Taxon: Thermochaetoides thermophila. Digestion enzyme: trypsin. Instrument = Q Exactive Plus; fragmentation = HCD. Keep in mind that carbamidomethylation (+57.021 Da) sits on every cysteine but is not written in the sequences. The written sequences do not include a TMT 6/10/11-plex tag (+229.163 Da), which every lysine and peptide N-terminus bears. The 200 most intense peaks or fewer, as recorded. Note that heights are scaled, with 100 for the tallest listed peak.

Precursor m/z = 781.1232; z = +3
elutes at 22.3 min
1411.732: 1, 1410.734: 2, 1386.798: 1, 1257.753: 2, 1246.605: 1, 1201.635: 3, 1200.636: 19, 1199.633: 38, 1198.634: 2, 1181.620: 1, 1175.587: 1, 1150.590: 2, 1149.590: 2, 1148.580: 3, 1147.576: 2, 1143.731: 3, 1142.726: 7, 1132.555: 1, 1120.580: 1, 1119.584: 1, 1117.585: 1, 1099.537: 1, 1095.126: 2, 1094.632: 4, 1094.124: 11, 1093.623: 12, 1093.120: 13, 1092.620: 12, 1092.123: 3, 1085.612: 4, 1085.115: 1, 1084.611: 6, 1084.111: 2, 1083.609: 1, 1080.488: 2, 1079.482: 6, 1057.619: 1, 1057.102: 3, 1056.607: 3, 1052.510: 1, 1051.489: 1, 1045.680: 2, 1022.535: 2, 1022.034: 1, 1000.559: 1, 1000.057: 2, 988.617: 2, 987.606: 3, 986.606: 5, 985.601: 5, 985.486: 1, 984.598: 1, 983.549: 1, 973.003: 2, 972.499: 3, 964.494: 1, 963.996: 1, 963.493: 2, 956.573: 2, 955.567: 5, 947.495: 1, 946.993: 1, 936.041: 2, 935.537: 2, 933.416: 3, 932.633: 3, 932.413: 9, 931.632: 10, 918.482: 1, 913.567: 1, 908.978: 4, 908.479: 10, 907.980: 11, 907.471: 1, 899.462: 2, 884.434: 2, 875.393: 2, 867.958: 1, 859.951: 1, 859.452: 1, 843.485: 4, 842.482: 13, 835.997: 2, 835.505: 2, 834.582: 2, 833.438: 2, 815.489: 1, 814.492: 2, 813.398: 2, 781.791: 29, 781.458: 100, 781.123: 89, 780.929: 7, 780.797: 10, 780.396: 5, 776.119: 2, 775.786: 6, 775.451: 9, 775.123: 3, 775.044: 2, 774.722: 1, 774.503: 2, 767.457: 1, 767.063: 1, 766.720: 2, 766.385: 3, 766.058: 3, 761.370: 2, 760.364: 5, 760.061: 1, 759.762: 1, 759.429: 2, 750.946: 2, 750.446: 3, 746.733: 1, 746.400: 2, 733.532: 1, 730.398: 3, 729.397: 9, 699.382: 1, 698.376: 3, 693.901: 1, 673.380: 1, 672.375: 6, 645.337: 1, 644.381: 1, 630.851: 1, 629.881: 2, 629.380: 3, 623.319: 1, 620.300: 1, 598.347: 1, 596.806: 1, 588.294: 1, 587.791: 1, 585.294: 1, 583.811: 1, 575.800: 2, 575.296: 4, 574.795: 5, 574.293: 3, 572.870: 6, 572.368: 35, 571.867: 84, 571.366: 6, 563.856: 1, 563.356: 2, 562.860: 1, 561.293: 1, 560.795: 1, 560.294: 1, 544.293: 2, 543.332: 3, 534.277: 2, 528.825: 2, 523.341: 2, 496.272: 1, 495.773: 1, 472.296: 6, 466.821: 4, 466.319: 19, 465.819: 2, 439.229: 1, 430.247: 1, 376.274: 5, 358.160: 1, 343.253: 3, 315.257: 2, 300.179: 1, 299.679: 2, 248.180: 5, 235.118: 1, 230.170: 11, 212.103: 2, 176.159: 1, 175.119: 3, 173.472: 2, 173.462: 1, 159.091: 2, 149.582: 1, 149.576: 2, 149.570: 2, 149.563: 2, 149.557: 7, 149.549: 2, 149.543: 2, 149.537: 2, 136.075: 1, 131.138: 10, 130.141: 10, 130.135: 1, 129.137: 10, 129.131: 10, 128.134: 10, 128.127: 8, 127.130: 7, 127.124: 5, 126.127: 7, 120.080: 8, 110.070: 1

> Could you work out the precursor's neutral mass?
2340.348 Da, calculated as (m/z − 1.00728) × 3.

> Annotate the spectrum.
y1 +K = 376.274, y2 +K = 733.532, y3 +T = 834.582, y4 +P = 931.632, y4 2+ = 466.319, y5 +N = 1045.680, y5 2+ = 523.341, y6 +P = 1142.726, y6 2+ = 571.867, y7 +D = 1257.753, y7 2+ = 629.380, y8 +E = 1386.798, y8 2+ = 693.901, y9 2+ +L = 750.446, y13 2+ = 935.537, y14 2+ +E = 1000.057, b1 +L = 343.253, b2 +E = 472.296, b3 +A = 543.332, b4 +E = 672.375, b5 +G = 729.397, b6 +I = 842.482, b7 +L = 955.567, b8 +E = 1084.611, b9 +D = 1199.633, b11 +PN = 1410.734, b14 2+ +PTK = 983.549, y6-H2O 2+ = 562.860, y6-NH3 2+ = 563.356, b9-H2O = 1181.620, a1 = 315.257, a4 = 644.381, a8 = 1056.607, prec-H2O 3+ = 775.123, prec-NH3 3+ = 775.451, prec 3+ = 781.123, internal PN = 212.103, internal LED = 358.160, internal PNPTK = 767.457, intact tag = 230.170, reporter = 126.127, reporter = 127.124, reporter = 127.130, reporter = 128.127, reporter = 128.134, reporter = 129.131, reporter = 129.137, reporter = 130.135, reporter = 130.141, reporter = 131.138, y4 2+ isotope = 466.821, y6-NH3 2+ isotope = 563.856, y6 2+ isotope = 572.368, y6 2+ 2nd isotope = 572.870, y7 2+ isotope = 629.881, b4 isotope = 673.380, b5 isotope = 730.398, y9 2+ isotope = 750.946, prec-NH3 3+ isotope = 775.786, prec-NH3 3+ 2nd isotope = 776.119, prec 3+ isotope = 781.458, prec 3+ 2nd isotope = 781.791, b6 isotope = 843.485, y4 isotope = 932.633, y13 2+ isotope = 936.041, b7 isotope = 956.573, y14 2+ isotope = 1000.559, a8 isotope = 1057.619, b8 isotope = 1085.612, y6 isotope = 1143.731, b9 isotope = 1200.636, b9 2nd isotope = 1201.635, b11 isotope = 1411.732

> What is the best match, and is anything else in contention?
LEAEGILEDPNPTKK - almost certain, 99%

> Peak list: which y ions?
y1, y2, y3, y4, y5, y6, y7, y8, y9, y13 and y14.

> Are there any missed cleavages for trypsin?
Missed sites: 1, after K14.

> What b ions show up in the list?
b1, b2, b3, b4, b5, b6, b7, b8, b9, b11 and b14.